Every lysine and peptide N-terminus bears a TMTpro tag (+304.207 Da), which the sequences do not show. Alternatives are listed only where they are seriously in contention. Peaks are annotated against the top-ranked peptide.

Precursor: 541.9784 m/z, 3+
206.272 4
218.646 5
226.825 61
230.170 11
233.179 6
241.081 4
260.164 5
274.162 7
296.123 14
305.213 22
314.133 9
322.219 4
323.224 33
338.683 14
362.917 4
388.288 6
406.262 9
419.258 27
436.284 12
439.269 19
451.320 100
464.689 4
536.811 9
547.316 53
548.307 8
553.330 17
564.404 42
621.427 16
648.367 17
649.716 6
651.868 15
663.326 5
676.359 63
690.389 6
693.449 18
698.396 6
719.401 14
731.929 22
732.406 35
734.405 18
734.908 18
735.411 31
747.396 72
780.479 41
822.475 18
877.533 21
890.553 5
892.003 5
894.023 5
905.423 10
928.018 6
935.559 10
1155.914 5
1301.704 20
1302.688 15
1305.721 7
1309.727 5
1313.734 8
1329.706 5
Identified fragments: y1 451.320, b4 747.396, b3 676.359, b2 547.316, y2 564.404, y4 780.479, b1 419.258, tag ion 305.213, y5 877.533, y5(2+) 439.269, y3 693.449, a3 648.367, internal-PSE-H2O 296.123, a4 719.401, internal-PSE 314.133
Shortlist:
1) NQEAPSELK, 99%
Modifications: only the fixed ones; Calculated monoisotopic mass: 1622.9125 Da; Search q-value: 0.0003; Protein: Lipoprotein (Bd0415, Q6MQP5); Taxon: Bdellovibrio bacteriovorus; Residues whose order the peaks leave open: none

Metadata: Sample source (organism): Bdellovibrio bacteriovorus HD100. Protein cleavage by trypsin. Instrument | Orbitrap Fusion Lumos.